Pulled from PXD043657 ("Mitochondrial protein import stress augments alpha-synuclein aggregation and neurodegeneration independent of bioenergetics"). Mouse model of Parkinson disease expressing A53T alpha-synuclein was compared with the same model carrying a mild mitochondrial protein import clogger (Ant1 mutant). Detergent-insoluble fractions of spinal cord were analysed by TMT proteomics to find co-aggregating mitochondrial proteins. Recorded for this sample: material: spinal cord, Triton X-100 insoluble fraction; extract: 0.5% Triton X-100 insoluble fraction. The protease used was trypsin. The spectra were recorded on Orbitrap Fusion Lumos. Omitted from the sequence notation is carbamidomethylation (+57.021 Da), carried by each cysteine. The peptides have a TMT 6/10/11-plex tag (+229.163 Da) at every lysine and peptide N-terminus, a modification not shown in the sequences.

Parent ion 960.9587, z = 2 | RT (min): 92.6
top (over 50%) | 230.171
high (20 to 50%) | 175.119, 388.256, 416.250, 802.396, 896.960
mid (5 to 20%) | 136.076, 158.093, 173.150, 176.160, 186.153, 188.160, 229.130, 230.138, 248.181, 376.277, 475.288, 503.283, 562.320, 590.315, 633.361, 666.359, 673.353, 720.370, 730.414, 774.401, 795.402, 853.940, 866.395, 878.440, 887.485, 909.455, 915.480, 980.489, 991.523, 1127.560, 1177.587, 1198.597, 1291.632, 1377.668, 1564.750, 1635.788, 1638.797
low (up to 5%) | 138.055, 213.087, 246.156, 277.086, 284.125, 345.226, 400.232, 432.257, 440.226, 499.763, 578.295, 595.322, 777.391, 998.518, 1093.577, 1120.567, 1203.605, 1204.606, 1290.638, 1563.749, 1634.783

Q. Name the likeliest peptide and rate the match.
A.
1. WSSM(+15.99)EIM(+15.99)EAYSVAR - firm

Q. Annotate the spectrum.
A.
ion	m/z
intact tag	230.17
y1	175.12
a1	388.26
b5-CH4SO	802.40
b1	416.25
y6	666.36
b2	503.28
b6-CH4SO	915.48
Imm-Y	136.08
b3	590.32
a3	562.32
y2-NH3	229.13
y9-CH4SO	991.52
a2	475.29
y1-NH3	158.09
b5	866.40
y8-CH4SO	878.44
y7	795.40
b4-CH4SO	673.35
y7-H2O	777.39
y10-CH4SO	1120.57
y4	432.26
y3	345.23
y5	595.32
y2	246.16
y5-NH3	578.30

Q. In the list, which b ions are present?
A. b1, b2, b3 and b5.